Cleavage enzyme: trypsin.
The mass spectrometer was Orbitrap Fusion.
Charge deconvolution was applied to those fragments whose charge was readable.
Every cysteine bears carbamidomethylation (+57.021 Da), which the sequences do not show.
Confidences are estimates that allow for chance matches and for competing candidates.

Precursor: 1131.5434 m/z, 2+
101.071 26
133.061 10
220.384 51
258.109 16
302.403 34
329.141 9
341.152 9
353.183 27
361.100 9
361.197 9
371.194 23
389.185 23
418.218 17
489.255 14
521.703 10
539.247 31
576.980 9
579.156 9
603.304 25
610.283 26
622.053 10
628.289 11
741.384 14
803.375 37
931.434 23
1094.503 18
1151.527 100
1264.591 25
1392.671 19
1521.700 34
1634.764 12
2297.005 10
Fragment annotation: y2 +WR = 361.197, y3 +G = 418.218, y4 +A = 489.255, y5 +N = 603.304, y7 +AE = 803.375, y8 +Q = 931.434, y9 +Y = 1094.503, y10 +G = 1151.527, y11 +L = 1264.591, y12 +Q = 1392.671, y13 +E = 1521.700, y14 +L = 1634.764, b3 +ELQ = 371.194, b6 +ADA = 628.289, b7 +L = 741.384, b3-H2O = 353.183, b5-H2O = 539.247, b6-H2O = 610.283, int EQ = 258.109, imm(Q) = 101.071
What it could be:
#1 ELQADALEQLGYQAENAGWR, probability 99%
PTMs: none
Molecular formula: C98H148N28O34
Calculated mass: 2261.0713 Da
Share of listed intensity explained: 72%
Bonds covered: 13 of 19
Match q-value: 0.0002
Residues whose order the peaks leave open: E1-Q3, A4-A6, A14-E15, W19-R20